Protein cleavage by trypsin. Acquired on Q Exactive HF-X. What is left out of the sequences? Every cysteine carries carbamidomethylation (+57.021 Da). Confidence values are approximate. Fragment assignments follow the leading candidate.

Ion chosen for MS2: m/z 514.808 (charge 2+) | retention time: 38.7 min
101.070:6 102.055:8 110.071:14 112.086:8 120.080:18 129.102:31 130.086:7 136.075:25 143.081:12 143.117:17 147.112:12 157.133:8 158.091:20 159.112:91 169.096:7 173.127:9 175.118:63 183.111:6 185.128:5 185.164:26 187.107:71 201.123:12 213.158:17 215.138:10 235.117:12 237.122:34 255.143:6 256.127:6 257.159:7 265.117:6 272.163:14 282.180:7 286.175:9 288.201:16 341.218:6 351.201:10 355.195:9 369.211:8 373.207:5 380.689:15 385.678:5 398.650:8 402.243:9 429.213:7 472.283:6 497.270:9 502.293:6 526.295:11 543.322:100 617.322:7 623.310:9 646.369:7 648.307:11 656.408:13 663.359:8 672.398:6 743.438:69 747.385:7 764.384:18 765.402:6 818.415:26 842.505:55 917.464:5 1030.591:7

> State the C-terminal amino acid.
Arginine [R].

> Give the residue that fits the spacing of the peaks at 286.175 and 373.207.
The peaks are 87.032 apart, matching serine (S) with residue mass 87.032.

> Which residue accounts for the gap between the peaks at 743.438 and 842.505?
The distance between the peaks is 99.067, which fits the residue mass of valine (V), 99.068.

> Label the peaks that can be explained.
imm. R-NH3 = 112.086, y_1-NH3 = 158.091, a_2 = 159.112, b_2-H2O = 169.096, int(SL-CO) = 173.127, y_1 = 175.118, int(SL-H2O) = 183.111, b_2 = 187.107, int(SL) = 201.123, int(PAS) = 256.127, y_5++ = 272.163, int(LPA) = 282.180, b_3 = 286.175, y_2 = 288.201, b_4-H2O = 355.195, int(SLPA) = 369.211, b_4 = 373.207, y_5-NH3 = 526.295, y_5 = 543.322, y_6 = 656.408, y_7 = 743.438, y_8 = 842.505

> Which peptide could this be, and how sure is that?
1) SVVSLPASIR (confidence 99%)

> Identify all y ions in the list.
y1, y2, y5, y6, y7 and y8.